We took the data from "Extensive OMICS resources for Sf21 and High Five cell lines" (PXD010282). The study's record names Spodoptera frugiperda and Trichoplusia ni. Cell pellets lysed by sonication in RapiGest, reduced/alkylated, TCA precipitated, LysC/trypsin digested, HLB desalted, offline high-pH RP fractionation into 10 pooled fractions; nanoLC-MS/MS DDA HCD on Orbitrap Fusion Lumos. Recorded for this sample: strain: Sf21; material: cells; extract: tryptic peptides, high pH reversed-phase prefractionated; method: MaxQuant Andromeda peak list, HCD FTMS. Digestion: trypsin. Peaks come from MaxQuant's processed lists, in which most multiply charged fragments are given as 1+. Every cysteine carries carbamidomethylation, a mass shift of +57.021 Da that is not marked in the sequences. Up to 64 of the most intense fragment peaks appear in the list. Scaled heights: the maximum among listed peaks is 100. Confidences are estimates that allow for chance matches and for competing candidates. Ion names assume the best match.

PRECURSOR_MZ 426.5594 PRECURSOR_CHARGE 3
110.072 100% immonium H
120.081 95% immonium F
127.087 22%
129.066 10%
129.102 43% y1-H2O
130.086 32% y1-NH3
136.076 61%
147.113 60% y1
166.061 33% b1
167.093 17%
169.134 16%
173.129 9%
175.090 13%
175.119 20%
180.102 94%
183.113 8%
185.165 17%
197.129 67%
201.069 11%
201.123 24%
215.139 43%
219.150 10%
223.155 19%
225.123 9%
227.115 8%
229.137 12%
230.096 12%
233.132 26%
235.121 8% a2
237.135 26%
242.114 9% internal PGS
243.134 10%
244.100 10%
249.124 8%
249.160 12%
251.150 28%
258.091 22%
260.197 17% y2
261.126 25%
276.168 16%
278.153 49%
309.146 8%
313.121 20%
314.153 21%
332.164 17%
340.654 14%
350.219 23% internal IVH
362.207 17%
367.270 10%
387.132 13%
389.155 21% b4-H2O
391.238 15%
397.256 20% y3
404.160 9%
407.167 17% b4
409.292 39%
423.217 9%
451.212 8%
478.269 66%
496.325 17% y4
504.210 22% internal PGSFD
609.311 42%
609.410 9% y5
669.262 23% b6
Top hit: (fo)-HPGSFDIVHIK, highly likely, 85% or something unlisted, less likely, 15%
Error: -0.0 ppm | Matched intensity: 34% | Bonds covered: 7 of 10 | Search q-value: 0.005 | Precursor neutral mass: 1276.656 Da